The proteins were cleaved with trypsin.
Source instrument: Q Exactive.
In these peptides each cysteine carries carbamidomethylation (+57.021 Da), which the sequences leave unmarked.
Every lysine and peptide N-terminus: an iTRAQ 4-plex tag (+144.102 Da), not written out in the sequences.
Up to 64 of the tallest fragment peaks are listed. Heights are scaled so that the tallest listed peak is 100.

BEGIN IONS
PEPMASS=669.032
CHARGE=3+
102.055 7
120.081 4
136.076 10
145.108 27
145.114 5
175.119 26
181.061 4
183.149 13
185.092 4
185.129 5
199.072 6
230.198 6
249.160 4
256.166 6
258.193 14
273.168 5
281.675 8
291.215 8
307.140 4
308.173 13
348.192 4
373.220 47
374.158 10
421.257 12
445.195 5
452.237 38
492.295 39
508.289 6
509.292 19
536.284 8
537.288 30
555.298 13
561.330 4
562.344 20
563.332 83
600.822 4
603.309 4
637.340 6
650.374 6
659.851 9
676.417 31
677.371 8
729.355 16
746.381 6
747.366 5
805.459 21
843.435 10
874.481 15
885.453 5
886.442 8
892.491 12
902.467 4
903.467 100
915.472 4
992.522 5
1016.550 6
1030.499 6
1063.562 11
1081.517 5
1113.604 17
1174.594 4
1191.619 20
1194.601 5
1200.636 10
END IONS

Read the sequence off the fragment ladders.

Precursor: m/z 669.032; charge: 3+; neutral mass: 2004.074 Da.

y fragments, read from the C-terminus, starting with one water and one proton (19.018):
y1 175.119: +156.101 = R
y3 562.344: +387.225 = maybe D + K(+144.10); order not shown
y4 677.371: +115.027 = D
y6 903.467: +226.096 = maybe E + P; order not shown
y7 1016.550: +113.083 = L/I
y8 1113.604: +97.054 = P
y9 1200.636: +87.032 = S
Beyond the last y ion, up to the whole peptide (MH+): 804.45 = an unassigned stretch

The b series goes from the N-terminus, and its starting value is a proton (1.007):
b1 308.173: +307.166 = Y with the terminal +144.10
b2 421.257: +113.084 = L/I
b3 492.295: +71.038 = A
b4 563.332: +71.037 = A
b5 676.417: +113.085 = L/I
b6 805.459: +129.042 = E
b7 892.491: +87.032 = S

Together the steps give YLAALESPL[226.096]D[387.225]R, with each open stretch written as its mass. Leu and Ile weigh the same, so both are written L.

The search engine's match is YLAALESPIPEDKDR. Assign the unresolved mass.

The gap of 226.096 is PE, calculated 226.095.
The gap of 387.225 is K[iTRAQ4plex]D, calculated 387.224.
Its calculated mass is 2004.077 Da, and the precursor gives 2004.074.

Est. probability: 0.99
Ion assignments:
175.119	y1
562.344	y3
281.675	y3(2+)
677.371	y4
903.467	y6
452.237	y6(2+)
1016.550	y7
1113.604	y8
1200.636	y9
600.822	y9(2+)
308.173	b1
421.257	b2
492.295	b3
563.332	b4
676.417	b5
805.459	b6
892.491	b7
885.453	y6-18
886.442	y6-17
874.481	b7-18
185.092	int. SP
185.129	int. LA
256.166	int. LAA
729.355	int. PEDKD
102.055	immonium E
136.076	immonium Y
145.108	intact tag